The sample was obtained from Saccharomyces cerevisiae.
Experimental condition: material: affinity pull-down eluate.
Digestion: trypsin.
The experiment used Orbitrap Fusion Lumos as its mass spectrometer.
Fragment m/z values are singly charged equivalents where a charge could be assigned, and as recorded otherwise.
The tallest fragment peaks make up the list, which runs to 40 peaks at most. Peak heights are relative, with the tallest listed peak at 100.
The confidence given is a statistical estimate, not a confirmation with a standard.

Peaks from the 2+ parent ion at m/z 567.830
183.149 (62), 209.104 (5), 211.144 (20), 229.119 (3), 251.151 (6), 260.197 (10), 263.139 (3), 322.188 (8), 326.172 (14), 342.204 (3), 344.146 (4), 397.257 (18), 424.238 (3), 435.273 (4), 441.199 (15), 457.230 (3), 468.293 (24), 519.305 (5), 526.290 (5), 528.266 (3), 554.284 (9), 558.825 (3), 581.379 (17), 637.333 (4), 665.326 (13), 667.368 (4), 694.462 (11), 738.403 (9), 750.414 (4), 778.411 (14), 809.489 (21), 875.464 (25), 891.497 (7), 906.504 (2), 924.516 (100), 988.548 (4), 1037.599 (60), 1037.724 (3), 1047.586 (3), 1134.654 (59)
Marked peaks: 183.15 = a2, 209.10 = internal-AH, 211.14 = b2, 229.12 = internal-LD, 251.15 = internal-HL, 260.20 = y2, 322.19 = internal-IAH, 326.17 = b3, 342.20 = internal-DLI, 344.15 = internal-LDD, 397.26 = y3, 435.27 = internal-LIAH, 441.20 = b4, 457.23 = internal-LDDL, 468.29 = y4, 519.31 = y9^2, 526.29 = a5, 554.28 = b5, 558.83 = precursor-H2O^2, 581.38 = y5, 667.37 = b6, 694.46 = y6, 738.40 = b7, 809.49 = y7, 875.46 = b8, 906.50 = y8-H2O, 924.52 = y8, 988.55 = b9, 1037.60 = y9, 1134.65 = precursor
Best candidate: PLDDLIAHLK [99%]
Formula: C52H87N13O15
Theoretical neutral mass: 1133.6445 Da
From protein: Homoserine dehydrogenase (HOM6, P31116)
Residues: 72-81
Species: Saccharomyces cerevisiae
Measured neutral mass: 1133.645 Da
Residues whose order the peaks leave open: none